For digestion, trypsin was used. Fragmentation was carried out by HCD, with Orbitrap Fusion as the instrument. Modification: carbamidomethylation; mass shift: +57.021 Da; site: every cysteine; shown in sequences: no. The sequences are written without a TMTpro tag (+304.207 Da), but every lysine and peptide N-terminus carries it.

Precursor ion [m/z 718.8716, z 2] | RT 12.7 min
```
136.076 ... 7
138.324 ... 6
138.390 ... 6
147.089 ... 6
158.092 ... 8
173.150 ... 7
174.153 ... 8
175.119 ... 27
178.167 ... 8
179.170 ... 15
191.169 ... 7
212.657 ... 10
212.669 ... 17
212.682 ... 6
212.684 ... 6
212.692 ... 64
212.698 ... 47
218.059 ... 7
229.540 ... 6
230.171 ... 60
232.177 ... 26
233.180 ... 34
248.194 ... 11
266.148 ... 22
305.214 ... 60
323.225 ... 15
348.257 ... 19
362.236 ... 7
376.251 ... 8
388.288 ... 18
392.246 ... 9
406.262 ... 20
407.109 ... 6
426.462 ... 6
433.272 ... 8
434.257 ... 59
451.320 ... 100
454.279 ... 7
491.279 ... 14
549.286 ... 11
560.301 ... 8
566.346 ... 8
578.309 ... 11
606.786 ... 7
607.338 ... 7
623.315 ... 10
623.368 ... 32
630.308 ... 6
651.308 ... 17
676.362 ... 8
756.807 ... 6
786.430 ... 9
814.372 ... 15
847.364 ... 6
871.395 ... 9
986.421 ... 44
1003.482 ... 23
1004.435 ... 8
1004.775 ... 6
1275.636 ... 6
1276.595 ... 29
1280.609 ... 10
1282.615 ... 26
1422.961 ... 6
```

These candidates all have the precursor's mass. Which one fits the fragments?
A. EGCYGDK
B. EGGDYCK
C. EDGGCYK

A
Tally of matched b and y ions: 11 for A, 5 for B and 5 for C.

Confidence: firm
Peak labels:
y1+	451.320
y2+	566.346
y3+	623.368
y4+	786.430
y6+	1003.482
b1+	434.257
b2+	491.279
b3+	651.308
b4+	814.372
b5+	871.395
b6+	986.421
a1+	406.262
a3+	623.315
imm. Y	136.076
intact tag	305.214